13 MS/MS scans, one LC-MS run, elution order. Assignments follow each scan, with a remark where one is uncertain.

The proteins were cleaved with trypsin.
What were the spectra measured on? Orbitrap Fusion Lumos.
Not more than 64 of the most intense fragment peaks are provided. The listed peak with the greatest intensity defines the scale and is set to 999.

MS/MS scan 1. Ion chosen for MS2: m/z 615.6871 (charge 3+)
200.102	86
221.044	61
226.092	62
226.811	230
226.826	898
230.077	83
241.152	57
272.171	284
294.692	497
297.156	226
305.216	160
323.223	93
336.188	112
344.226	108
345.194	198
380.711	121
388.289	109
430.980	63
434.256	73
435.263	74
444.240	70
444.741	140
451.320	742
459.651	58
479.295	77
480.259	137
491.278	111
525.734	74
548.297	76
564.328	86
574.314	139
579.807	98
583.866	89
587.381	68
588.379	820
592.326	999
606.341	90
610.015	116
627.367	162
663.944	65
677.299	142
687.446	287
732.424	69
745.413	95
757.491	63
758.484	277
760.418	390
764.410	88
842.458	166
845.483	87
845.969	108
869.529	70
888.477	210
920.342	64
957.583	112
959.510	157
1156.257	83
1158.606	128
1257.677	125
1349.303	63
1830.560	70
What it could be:
1. (+304.21)-S(+27.99)ATPAQAQAVHK(+304.21) (strong, 85%)
Fragment assignments:
200.102	86	internal AQ
221.044	61	unassigned
226.092	62	unassigned
226.811	230	unassigned
226.826	898	unassigned
230.077	83	unassigned
241.152	57	unassigned
272.171	284	unassigned
294.692	497	y(2)++
297.156	226	internal PAQ
305.216	160	intact tag
323.223	93	unassigned
336.188	112	unassigned
344.226	108	y(3)++
345.194	198	unassigned
380.711	121	unassigned
388.289	109	unassigned
430.980	63	unassigned
434.256	73	unassigned
435.263	74	y(5)-NH3++
444.240	70	unassigned
444.741	140	unassigned
451.320	742	y(1)
459.651	58	unassigned
479.295	77	y(6)++
480.259	137	unassigned
491.278	111	b(2)
525.734	74	unassigned
548.297	76	unassigned
564.328	86	a(3)
574.314	139	b(3)-H2O
579.807	98	unassigned
583.866	89	unassigned
587.381	68	unassigned
588.379	820	y(2)
592.326	999	b(3)
606.341	90	unassigned
610.015	116	prec-NH3+++
627.367	162	y(9)++
663.944	65	unassigned
677.299	142	unassigned
687.446	287	y(3)
732.424	69	a(5)
745.413	95	unassigned
757.491	63	unassigned
758.484	277	y(4)
760.418	390	b(5)
764.410	88	unassigned
842.458	166	unassigned
845.483	87	unassigned
845.969	108	unassigned
869.529	70	unassigned
888.477	210	b(6)
920.342	64	unassigned
957.583	112	y(6)
959.510	157	b(7)
1156.257	83	unassigned
1158.606	128	b(9)
1257.677	125	b(10)
1349.303	63	unassigned
1830.560	70	unassigned

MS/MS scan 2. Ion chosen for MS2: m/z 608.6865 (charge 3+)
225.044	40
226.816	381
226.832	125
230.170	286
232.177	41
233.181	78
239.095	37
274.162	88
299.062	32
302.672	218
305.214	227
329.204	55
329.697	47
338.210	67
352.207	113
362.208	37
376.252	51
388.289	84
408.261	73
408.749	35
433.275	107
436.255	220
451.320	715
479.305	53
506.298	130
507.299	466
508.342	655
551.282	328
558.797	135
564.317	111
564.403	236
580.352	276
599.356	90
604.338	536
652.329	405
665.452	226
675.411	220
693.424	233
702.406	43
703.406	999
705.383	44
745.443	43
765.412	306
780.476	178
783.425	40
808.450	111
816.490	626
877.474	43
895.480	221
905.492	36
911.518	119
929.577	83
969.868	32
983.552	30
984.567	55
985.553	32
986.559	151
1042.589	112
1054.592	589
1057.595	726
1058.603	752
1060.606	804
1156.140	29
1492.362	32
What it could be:
1. (+304.21)-QNGVLISN(+0.98)GQGK(+304.21) (strong, 90%)
Fragment assignments:
225.044	40	unassigned
226.816	381	unassigned
226.832	125	unassigned
230.170	286	unassigned
232.177	41	unassigned
233.181	78	unassigned
239.095	37	unassigned
274.162	88	unassigned
299.062	32	unassigned
302.672	218	unassigned
305.214	227	intact tag
329.204	55	unassigned
329.697	47	unassigned
338.210	67	unassigned
352.207	113	unassigned
362.208	37	unassigned
376.252	51	unassigned
388.289	84	unassigned
408.261	73	unassigned
408.749	35	unassigned
433.275	107	b(1)
436.255	220	unassigned
451.320	715	y(1)
479.305	53	unassigned
506.298	130	unassigned
507.299	466	unassigned
508.342	655	y(2)
551.282	328	unassigned
558.797	135	unassigned
564.317	111	unassigned
564.403	236	unassigned
580.352	276	unassigned
599.356	90	unassigned
604.338	536	b(3)
652.329	405	unassigned
665.452	226	unassigned
675.411	220	y(4)-H2O
693.424	233	y(4)
702.406	43	unassigned
703.406	999	b(4)
705.383	44	unassigned
745.443	43	unassigned
765.412	306	unassigned
780.476	178	unassigned
783.425	40	unassigned
808.450	111	y(5)
816.490	626	b(5)
877.474	43	y(6)-H2O
895.480	221	y(6)
905.492	36	unassigned
911.518	119	unassigned
929.577	83	b(6)
969.868	32	unassigned
983.552	30	unassigned
984.567	55	unassigned
985.553	32	unassigned
986.559	151	unassigned
1042.589	112	unassigned
1054.592	589	unassigned
1057.595	726	unassigned
1058.603	752	unassigned
1060.606	804	unassigned
1156.140	29	unassigned
1492.362	32	unassigned

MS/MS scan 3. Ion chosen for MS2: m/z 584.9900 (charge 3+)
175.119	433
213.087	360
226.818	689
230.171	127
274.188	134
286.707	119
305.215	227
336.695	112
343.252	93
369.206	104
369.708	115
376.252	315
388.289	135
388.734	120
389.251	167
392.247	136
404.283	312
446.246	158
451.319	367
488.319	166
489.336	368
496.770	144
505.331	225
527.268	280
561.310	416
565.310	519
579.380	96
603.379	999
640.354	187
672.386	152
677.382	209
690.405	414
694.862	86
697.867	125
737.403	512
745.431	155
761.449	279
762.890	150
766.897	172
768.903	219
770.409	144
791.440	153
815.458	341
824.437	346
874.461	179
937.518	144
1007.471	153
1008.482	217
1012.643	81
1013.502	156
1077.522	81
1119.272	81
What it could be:
1. (+304.21)-AINPDLSPINTHR with an M+1 precursor (strong, 85%)
Fragment assignments:
175.119	433	y(1)
213.087	360	unassigned
226.818	689	unassigned
230.171	127	unassigned
274.188	134	unassigned
286.707	119	unassigned
305.215	227	intact tag
336.695	112	unassigned
343.252	93	unassigned
369.206	104	y(6)++
369.708	115	y(6)++ M+1
376.252	315	b(1)
388.289	135	unassigned
388.734	120	unassigned
389.251	167	unassigned
392.247	136	unassigned
404.283	312	unassigned
446.246	158	unassigned
451.319	367	unassigned
488.319	166	unassigned
489.336	368	b(2)
496.770	144	unassigned
505.331	225	unassigned
527.268	280	y(4)
561.310	416	unassigned
565.310	519	unassigned
579.380	96	unassigned
603.379	999	b(3)
640.354	187	y(5)
672.386	152	unassigned
677.382	209	unassigned
690.405	414	unassigned
694.862	86	unassigned
697.867	125	unassigned
737.403	512	y(6)
745.431	155	unassigned
761.449	279	unassigned
762.890	150	unassigned
766.897	172	unassigned
768.903	219	unassigned
770.409	144	unassigned
791.440	153	unassigned
815.458	341	b(5)
824.437	346	y(7)
874.461	179	unassigned
937.518	144	y(8)
1007.471	153	unassigned
1008.482	217	unassigned
1012.643	81	unassigned
1013.502	156	unassigned
1077.522	81	unassigned
1119.272	81	unassigned

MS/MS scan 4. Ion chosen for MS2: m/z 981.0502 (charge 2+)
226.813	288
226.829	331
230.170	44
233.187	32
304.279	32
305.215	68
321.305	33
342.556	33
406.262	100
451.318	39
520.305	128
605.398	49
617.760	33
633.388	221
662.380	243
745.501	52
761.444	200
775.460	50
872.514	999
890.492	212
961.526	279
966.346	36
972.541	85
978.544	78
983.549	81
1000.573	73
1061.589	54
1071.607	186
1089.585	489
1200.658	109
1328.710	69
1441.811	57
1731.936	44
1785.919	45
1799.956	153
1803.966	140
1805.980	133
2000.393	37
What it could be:
1. (+304.21)-TNLQEAQPLGN(-17.03)GK(+304.21) (moderate, 70%)
Fragment assignments:
226.813	288	unassigned
226.829	331	unassigned
230.170	44	unassigned
233.187	32	unassigned
304.279	32	unassigned
305.215	68	intact tag
321.305	33	unassigned
342.556	33	unassigned
406.262	100	b(1)
451.318	39	y(1)
520.305	128	b(2)
605.398	49	a(3)
617.760	33	unassigned
633.388	221	b(3)
662.380	243	y(4)
745.501	52	unassigned
761.444	200	b(4)
775.460	50	y(5)
872.514	999	y(6)
890.492	212	b(5)
961.526	279	b(6)
966.346	36	unassigned
972.541	85	prec-NH3++
978.544	78	unassigned
983.549	81	y(7)-NH3
1000.573	73	y(7)
1061.589	54	a(7)
1071.607	186	y(8)
1089.585	489	b(7)
1200.658	109	y(9)
1328.710	69	y(10)
1441.811	57	y(11)
1731.936	44	unassigned
1785.919	45	unassigned
1799.956	153	unassigned
1803.966	140	unassigned
1805.980	133	unassigned
2000.393	37	unassigned

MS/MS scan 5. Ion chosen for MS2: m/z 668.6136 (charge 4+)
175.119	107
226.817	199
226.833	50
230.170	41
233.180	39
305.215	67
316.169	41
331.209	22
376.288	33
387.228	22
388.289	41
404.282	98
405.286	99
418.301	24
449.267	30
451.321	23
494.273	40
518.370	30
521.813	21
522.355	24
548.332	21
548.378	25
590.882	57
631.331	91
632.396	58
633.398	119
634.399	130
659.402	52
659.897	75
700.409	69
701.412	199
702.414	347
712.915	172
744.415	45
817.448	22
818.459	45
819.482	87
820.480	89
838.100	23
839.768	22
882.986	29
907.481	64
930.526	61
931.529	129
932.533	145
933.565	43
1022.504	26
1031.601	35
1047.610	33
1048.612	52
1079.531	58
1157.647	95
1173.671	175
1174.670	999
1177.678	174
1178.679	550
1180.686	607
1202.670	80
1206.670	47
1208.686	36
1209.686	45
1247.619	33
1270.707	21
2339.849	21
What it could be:
1. (+304.21)-GSVSLK(+304.21)EDPAGN(+0.98)YIHYGVR (strong, 90%)
Fragment assignments:
175.119	107	y(1)
226.817	199	unassigned
226.833	50	unassigned
230.170	41	unassigned
233.180	39	unassigned
305.215	67	intact tag
316.169	41	y(5)++
331.209	22	y(3)
376.288	33	unassigned
387.228	22	unassigned
388.289	41	unassigned
404.282	98	unassigned
405.286	99	unassigned
418.301	24	unassigned
449.267	30	b(2)
451.321	23	unassigned
494.273	40	y(4)
518.370	30	unassigned
521.813	21	unassigned
522.355	24	unassigned
548.332	21	b(3)
548.378	25	unassigned
590.882	57	b(6)++
631.331	91	y(5)
632.396	58	unassigned
633.398	119	unassigned
634.399	130	unassigned
659.402	52	unassigned
659.897	75	unassigned
700.409	69	unassigned
701.412	199	unassigned
702.414	347	unassigned
712.915	172	b(8)++
744.415	45	y(6)
817.448	22	unassigned
818.459	45	unassigned
819.482	87	unassigned
820.480	89	unassigned
838.100	23	unassigned
839.768	22	unassigned
882.986	29	b(12)++
907.481	64	y(7)
930.526	61	unassigned
931.529	129	unassigned
932.533	145	unassigned
933.565	43	unassigned
1022.504	26	y(8)
1031.601	35	unassigned
1047.610	33	unassigned
1048.612	52	unassigned
1079.531	58	y(9)
1157.647	95	unassigned
1173.671	175	unassigned
1174.670	999	unassigned
1177.678	174	unassigned
1178.679	550	unassigned
1180.686	607	unassigned
1202.670	80	unassigned
1206.670	47	unassigned
1208.686	36	unassigned
1209.686	45	unassigned
1247.619	33	y(11)
1270.707	21	unassigned
2339.849	21	unassigned

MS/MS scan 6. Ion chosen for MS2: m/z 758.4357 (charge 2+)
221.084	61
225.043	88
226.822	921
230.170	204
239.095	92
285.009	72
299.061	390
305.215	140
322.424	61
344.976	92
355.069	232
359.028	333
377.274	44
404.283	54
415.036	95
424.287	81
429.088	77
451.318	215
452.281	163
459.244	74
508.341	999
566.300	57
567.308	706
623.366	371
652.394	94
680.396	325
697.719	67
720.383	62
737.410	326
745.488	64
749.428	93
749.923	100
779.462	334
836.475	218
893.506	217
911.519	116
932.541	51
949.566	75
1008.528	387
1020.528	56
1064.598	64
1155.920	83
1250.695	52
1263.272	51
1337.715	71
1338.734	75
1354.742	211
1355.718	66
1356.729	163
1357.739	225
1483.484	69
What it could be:
1. (+304.21)-FDIVNN(+0.98)GK(+304.21) (very strong, 99%)
Fragment assignments:
221.084	61	unassigned
225.043	88	unassigned
226.822	921	unassigned
230.170	204	unassigned
239.095	92	unassigned
285.009	72	unassigned
299.061	390	unassigned
305.215	140	intact tag
322.424	61	unassigned
344.976	92	unassigned
355.069	232	unassigned
359.028	333	unassigned
377.274	44	unassigned
404.283	54	unassigned
415.036	95	unassigned
424.287	81	a(1)
429.088	77	unassigned
451.318	215	y(1)
452.281	163	b(1)
459.244	74	unassigned
508.341	999	y(2)
566.300	57	unassigned
567.308	706	b(2)
623.366	371	y(3)
652.394	94	a(3)
680.396	325	b(3)
697.719	67	unassigned
720.383	62	y(4)-NH3
737.410	326	y(4)
745.488	64	unassigned
749.428	93	prec-H2O++
749.923	100	prec-NH3++
779.462	334	b(4)
836.475	218	y(5)
893.506	217	b(5)
911.519	116	unassigned
932.541	51	y(6)-NH3
949.566	75	y(6)
1008.528	387	b(6)
1020.528	56	unassigned
1064.598	64	y(7)
1155.920	83	unassigned
1250.695	52	unassigned
1263.272	51	unassigned
1337.715	71	unassigned
1338.734	75	unassigned
1354.742	211	unassigned
1355.718	66	unassigned
1356.729	163	unassigned
1357.739	225	unassigned
1483.484	69	unassigned

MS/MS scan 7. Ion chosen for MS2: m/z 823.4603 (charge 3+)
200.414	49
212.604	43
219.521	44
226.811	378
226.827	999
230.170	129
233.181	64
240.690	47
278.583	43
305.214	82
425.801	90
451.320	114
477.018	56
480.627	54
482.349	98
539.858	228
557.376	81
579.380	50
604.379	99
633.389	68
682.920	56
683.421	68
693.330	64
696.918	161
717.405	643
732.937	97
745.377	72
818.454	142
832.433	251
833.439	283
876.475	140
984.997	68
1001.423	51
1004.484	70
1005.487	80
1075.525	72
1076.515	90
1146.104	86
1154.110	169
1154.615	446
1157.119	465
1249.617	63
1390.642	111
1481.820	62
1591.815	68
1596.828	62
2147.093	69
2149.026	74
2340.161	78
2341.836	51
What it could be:
1. (+304.21)-K(+304.21)LLDEGQAGDN(+0.98)C(+57.02)GVLLR with an M+1 precursor (strong, 90%)
Fragment assignments:
200.414	49	unassigned
212.604	43	unassigned
219.521	44	unassigned
226.811	378	unassigned
226.827	999	unassigned
230.170	129	unassigned
233.181	64	unassigned
240.690	47	unassigned
278.583	43	unassigned
305.214	82	intact tag
425.801	90	b(2)++
451.320	114	unassigned
477.018	56	unassigned
480.627	54	unassigned
482.349	98	b(3)++
539.858	228	b(4)++
557.376	81	y(5)
579.380	50	unassigned
604.379	99	b(5)++
633.389	68	unassigned
682.920	56	unassigned
683.421	68	unassigned
693.330	64	unassigned
696.918	161	b(7)++
717.405	643	y(6)
732.937	97	unassigned
745.377	72	unassigned
818.454	142	b(10)++
832.433	251	y(7)
833.439	283	y(7) M+1
876.475	140	unassigned
984.997	68	unassigned
1001.423	51	unassigned
1004.484	70	y(9)
1005.487	80	y(9) M+1
1075.525	72	y(10)
1076.515	90	unassigned
1146.104	86	unassigned
1154.110	169	unassigned
1154.615	446	unassigned
1157.119	465	unassigned
1249.617	63	unassigned
1390.642	111	unassigned
1481.820	62	unassigned
1591.815	68	unassigned
1596.828	62	unassigned
2147.093	69	unassigned
2149.026	74	unassigned
2340.161	78	unassigned
2341.836	51	unassigned

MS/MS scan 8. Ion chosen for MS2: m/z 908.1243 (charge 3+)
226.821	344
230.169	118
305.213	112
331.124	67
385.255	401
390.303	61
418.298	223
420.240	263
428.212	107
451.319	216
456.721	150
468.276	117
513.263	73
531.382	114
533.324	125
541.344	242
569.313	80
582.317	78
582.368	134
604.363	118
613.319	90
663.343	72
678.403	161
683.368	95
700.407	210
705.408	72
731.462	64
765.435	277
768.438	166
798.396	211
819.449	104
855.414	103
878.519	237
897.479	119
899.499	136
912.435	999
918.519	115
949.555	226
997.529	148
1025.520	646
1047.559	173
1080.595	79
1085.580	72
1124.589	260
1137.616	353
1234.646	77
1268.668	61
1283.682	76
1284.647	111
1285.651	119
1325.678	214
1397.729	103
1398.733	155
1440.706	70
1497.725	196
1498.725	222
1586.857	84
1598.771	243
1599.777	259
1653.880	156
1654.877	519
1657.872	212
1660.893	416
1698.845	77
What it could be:
1. (+304.21)-YNTN(+0.98)GGIVTGDGMGMALSHGVPLR (very strong, 99%)
Fragment assignments:
226.821	344	unassigned
230.169	118	unassigned
305.213	112	intact tag
331.124	67	internal NTN(+0.98)
385.255	401	y(3)
390.303	61	unassigned
418.298	223	unassigned
420.240	263	unassigned
428.212	107	unassigned
451.319	216	unassigned
456.721	150	unassigned
468.276	117	b(1)
513.263	73	unassigned
531.382	114	unassigned
533.324	125	unassigned
541.344	242	y(5)
569.313	80	y(11)++
582.317	78	b(2)
582.368	134	unassigned
604.363	118	unassigned
613.319	90	unassigned
663.343	72	y(13)++
678.403	161	y(6)
683.368	95	b(3)
700.407	210	unassigned
705.408	72	unassigned
731.462	64	unassigned
765.435	277	y(7)
768.438	166	unassigned
798.396	211	b(4)
819.449	104	unassigned
855.414	103	b(5)
878.519	237	y(8)
897.479	119	unassigned
899.499	136	unassigned
912.435	999	b(6)
918.519	115	unassigned
949.555	226	y(9)
997.529	148	a(7)
1025.520	646	b(7)
1047.559	173	unassigned
1080.595	79	y(10)
1085.580	72	unassigned
1124.589	260	b(8)
1137.616	353	y(11)
1234.646	77	unassigned
1268.668	61	y(12)
1283.682	76	unassigned
1284.647	111	unassigned
1285.651	119	unassigned
1325.678	214	y(13)
1397.729	103	unassigned
1398.733	155	unassigned
1440.706	70	y(14)
1497.725	196	y(15)
1498.725	222	y(15) M+1
1586.857	84	unassigned
1598.771	243	y(16)
1599.777	259	y(16) M+1
1653.880	156	unassigned
1654.877	519	unassigned
1657.872	212	unassigned
1660.893	416	unassigned
1698.845	77	unassigned

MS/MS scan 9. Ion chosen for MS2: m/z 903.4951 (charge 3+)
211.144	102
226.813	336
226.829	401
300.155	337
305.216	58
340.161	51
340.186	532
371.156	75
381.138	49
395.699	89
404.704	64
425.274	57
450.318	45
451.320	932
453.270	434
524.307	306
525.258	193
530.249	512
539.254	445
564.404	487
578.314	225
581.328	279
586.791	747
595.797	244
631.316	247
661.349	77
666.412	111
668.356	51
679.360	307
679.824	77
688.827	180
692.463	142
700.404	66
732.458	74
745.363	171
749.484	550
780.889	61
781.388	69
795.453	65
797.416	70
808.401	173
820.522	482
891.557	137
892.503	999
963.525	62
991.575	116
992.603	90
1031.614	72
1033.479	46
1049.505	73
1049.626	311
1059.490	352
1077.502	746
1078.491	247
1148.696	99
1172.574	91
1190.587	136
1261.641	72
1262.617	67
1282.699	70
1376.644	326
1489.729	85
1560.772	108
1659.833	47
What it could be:
1. (+304.21)-SGETED(-18.01)ATIADLAVGTAAGQIK(+304.21) (weak, 45%)
2. (+304.21)-SGETEDAT(-18.01)IADLAVGTAAGQIK(+304.21) (weak, 45%)
Fragment assignments, taking the likeliest candidate:
211.144	102	unassigned
226.813	336	unassigned
226.829	401	unassigned
300.155	337	internal IAD
305.216	58	intact tag
340.161	51	unassigned
340.186	532	unassigned
371.156	75	unassigned
381.138	49	unassigned
395.699	89	unassigned
404.704	64	unassigned
425.274	57	unassigned
450.318	45	unassigned
451.320	932	y(1)
453.270	434	unassigned
524.307	306	unassigned
525.258	193	unassigned
530.249	512	unassigned
539.254	445	unassigned
564.404	487	y(2)
578.314	225	b(3)
581.328	279	unassigned
586.791	747	unassigned
595.797	244	unassigned
631.316	247	unassigned
661.349	77	b(4)-H2O
666.412	111	unassigned
668.356	51	unassigned
679.360	307	b(4)
679.824	77	unassigned
688.827	180	unassigned
692.463	142	y(3)
700.404	66	unassigned
732.458	74	y(4)-NH3
745.363	171	unassigned
749.484	550	y(4)
780.889	61	unassigned
781.388	69	unassigned
795.453	65	unassigned
797.416	70	unassigned
808.401	173	b(5)
820.522	482	y(5)
891.557	137	y(6)
892.503	999	unassigned
963.525	62	unassigned
991.575	116	unassigned
992.603	90	y(7)
1031.614	72	y(8)-H2O
1033.479	46	unassigned
1049.505	73	a(8)
1049.626	311	y(8)
1059.490	352	b(8)-H2O
1077.502	746	b(8)
1078.491	247	unassigned
1148.696	99	y(9)
1172.574	91	b(9)-H2O
1190.587	136	b(9)
1261.641	72	unassigned
1262.617	67	unassigned
1282.699	70	unassigned
1376.644	326	b(11)
1489.729	85	b(12)
1560.772	108	b(13)
1659.833	47	b(14)

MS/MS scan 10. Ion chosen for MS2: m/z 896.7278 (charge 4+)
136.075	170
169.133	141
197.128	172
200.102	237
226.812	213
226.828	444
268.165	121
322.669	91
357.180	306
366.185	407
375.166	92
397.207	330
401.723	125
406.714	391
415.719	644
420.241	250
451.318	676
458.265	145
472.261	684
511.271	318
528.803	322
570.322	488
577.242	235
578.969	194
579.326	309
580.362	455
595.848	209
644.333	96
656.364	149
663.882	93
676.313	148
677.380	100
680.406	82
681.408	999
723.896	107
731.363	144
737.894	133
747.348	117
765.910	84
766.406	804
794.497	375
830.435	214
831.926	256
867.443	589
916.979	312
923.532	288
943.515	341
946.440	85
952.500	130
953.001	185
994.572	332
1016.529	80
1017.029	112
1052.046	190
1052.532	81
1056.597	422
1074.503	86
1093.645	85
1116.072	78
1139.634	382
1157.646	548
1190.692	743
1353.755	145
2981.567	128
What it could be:
1. (+304.21)-N(+0.98)SHSVIITPGYGMAVAQAQYPVAEITEK(+304.21) (very strong, 98%)
Fragment assignments:
136.075	170	imm. Y
169.133	141	internal PV-CO
197.128	172	internal PV
200.102	237	internal AQ
226.812	213	unassigned
226.828	444	unassigned
268.165	121	internal PVA
322.669	91	b(3)++
357.180	306	b(4)-H2O++
366.185	407	b(4)++
375.166	92	internal PGYG
397.207	330	internal PVAE
401.723	125	unassigned
406.714	391	b(5)-H2O++
415.719	644	b(5)++
420.241	250	b(1)
451.318	676	y(1)
458.265	145	unassigned
472.261	684	b(6)++
511.271	318	unassigned
528.803	322	b(7)++
570.322	488	b(8)-H2O++
577.242	235	internal PGYGMA
578.969	194	unassigned
579.326	309	b(8)++
580.362	455	y(2)
595.848	209	y(8)++
644.333	96	b(3)
656.364	149	b(10)++
663.882	93	unassigned
676.313	148	unassigned
677.380	100	y(9)++
680.406	82	unassigned
681.408	999	y(3)
723.896	107	unassigned
731.363	144	b(4)
737.894	133	b(11)++
747.348	117	unassigned
765.910	84	unassigned
766.406	804	b(12)++
794.497	375	y(4)
830.435	214	b(5)
831.926	256	b(13)++
867.443	589	b(14)++
916.979	312	b(15)++
923.532	288	y(5)
943.515	341	b(6)
946.440	85	unassigned
952.500	130	b(16)++
953.001	185	b(16)++ M+1
994.572	332	y(6)
1016.529	80	b(17)++
1017.029	112	b(17)++ M+1
1052.046	190	b(18)++
1052.532	81	unassigned
1056.597	422	b(7)
1074.503	86	unassigned
1093.645	85	y(7)
1116.072	78	b(19)++
1139.634	382	b(8)-H2O
1157.646	548	b(8)
1190.692	743	y(8)
1353.755	145	y(9)
2981.567	128	unassigned

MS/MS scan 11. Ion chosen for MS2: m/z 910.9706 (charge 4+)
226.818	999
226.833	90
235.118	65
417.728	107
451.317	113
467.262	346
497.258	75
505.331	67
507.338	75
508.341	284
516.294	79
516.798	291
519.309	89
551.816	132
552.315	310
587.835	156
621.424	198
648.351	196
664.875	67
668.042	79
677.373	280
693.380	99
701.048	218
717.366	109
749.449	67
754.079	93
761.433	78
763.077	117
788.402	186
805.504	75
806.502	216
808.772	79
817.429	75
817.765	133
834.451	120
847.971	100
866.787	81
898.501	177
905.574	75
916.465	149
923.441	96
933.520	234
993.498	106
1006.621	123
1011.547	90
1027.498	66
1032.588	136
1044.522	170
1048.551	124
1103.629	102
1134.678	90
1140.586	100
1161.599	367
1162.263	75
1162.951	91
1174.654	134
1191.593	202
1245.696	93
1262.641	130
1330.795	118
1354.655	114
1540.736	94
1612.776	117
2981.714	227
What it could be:
1. (+304.21)-VDEIATDVDK(+304.21)TPHAWYFQQAGN(-17.03)GIFAR (weak, 50%)
Fragment assignments:
226.818	999	unassigned
226.833	90	unassigned
235.118	65	unassigned
417.728	107	unassigned
451.317	113	unassigned
467.262	346	unassigned
497.258	75	unassigned
505.331	67	unassigned
507.338	75	unassigned
508.341	284	unassigned
516.294	79	unassigned
516.798	291	unassigned
519.309	89	b(2)
551.816	132	unassigned
552.315	310	unassigned
587.835	156	unassigned
621.424	198	unassigned
648.351	196	b(3)
664.875	67	unassigned
668.042	79	unassigned
677.373	280	b(13)+++
693.380	99	unassigned
701.048	218	b(14)+++
717.366	109	y(7)
749.449	67	unassigned
754.079	93	unassigned
761.433	78	b(4)
763.077	117	b(15)+++
788.402	186	y(8)
805.504	75	unassigned
806.502	216	unassigned
808.772	79	unassigned
817.429	75	b(16)+++
817.765	133	b(16)+++ M+1
834.451	120	unassigned
847.971	100	b(10)++
866.787	81	unassigned
898.501	177	b(11)++
905.574	75	unassigned
916.465	149	y(9)
923.441	96	y(16)++
933.520	234	b(6)
993.498	106	unassigned
1006.621	123	unassigned
1011.547	90	unassigned
1027.498	66	y(10)-NH3
1032.588	136	unassigned
1044.522	170	y(10)
1048.551	124	b(7)
1103.629	102	unassigned
1134.678	90	unassigned
1140.586	100	unassigned
1161.599	367	unassigned
1162.263	75	unassigned
1162.951	91	unassigned
1174.654	134	unassigned
1191.593	202	y(11)
1245.696	93	unassigned
1262.641	130	b(9)
1330.795	118	unassigned
1354.655	114	y(12)
1540.736	94	y(13)
1612.776	117	unassigned
2981.714	227	unassigned

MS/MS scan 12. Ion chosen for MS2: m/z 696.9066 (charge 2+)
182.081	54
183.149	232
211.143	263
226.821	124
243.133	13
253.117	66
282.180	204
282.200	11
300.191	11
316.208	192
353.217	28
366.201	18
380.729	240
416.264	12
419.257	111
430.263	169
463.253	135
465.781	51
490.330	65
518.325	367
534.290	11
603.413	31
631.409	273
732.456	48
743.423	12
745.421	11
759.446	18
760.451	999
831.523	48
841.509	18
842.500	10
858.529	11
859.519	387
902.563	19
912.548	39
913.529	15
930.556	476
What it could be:
1. (+304.21)-NVIEVAPLAY (very strong, 99%)
Fragment assignments:
182.081	54	y(1)
183.149	232	internal PL-CO
211.143	263	internal PL
226.821	124	unassigned
243.133	13	internal IE
253.117	66	y(2)
282.180	204	internal APL
282.200	11	unassigned
300.191	11	unassigned
316.208	192	unassigned
353.217	28	internal APLA
366.201	18	y(3)
380.729	240	unassigned
416.264	12	unassigned
419.257	111	b(1)
430.263	169	unassigned
463.253	135	y(4)
465.781	51	unassigned
490.330	65	a(2)
518.325	367	b(2)
534.290	11	y(5)
603.413	31	a(3)
631.409	273	b(3)
732.456	48	a(4)
743.423	12	b(4)-NH3
745.421	11	unassigned
759.446	18	unassigned
760.451	999	b(4)
831.523	48	a(5)
841.509	18	b(5)-H2O
842.500	10	b(5)-NH3
858.529	11	unassigned
859.519	387	b(5)
902.563	19	a(6)
912.548	39	b(6)-H2O
913.529	15	b(6)-NH3
930.556	476	b(6)

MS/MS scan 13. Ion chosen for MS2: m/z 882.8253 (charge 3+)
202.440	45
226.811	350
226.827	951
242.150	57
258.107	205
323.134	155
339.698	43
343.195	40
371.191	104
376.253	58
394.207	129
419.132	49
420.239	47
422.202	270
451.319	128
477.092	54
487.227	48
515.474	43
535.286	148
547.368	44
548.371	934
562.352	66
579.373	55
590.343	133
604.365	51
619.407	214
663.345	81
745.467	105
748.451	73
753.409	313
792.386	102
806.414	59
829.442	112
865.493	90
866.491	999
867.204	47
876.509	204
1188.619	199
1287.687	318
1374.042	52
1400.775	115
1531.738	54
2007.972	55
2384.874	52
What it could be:
1. (+304.21)-DGIYLPE(-18.01)GGVIQEIGAEAPK(+304.21) (strong, 85%)
Fragment assignments:
202.440	45	unassigned
226.811	350	unassigned
226.827	951	unassigned
242.150	57	internal IQ
258.107	205	internal QE
323.134	155	internal PE(-18.01)GG
339.698	43	unassigned
343.195	40	unassigned
371.191	104	internal IQE
376.253	58	unassigned
394.207	129	unassigned
419.132	49	unassigned
420.239	47	b(1)
422.202	270	internal PE(-18.01)GGV
451.319	128	y(1)
477.092	54	unassigned
487.227	48	unassigned
515.474	43	unassigned
535.286	148	internal PE(-18.01)GGVI
547.368	44	unassigned
548.371	934	y(2)
562.352	66	a(3)
579.373	55	unassigned
590.343	133	b(3)
604.365	51	unassigned
619.407	214	y(3)
663.345	81	unassigned
745.467	105	unassigned
748.451	73	y(4)
753.409	313	b(4)
792.386	102	unassigned
806.414	59	unassigned
829.442	112	unassigned
865.493	90	unassigned
866.491	999	b(5)
867.204	47	unassigned
876.509	204	y(6)
1188.619	199	b(9)
1287.687	318	b(10)
1374.042	52	unassigned
1400.775	115	b(11)
1531.738	54	unassigned
2007.972	55	unassigned
2384.874	52	unassigned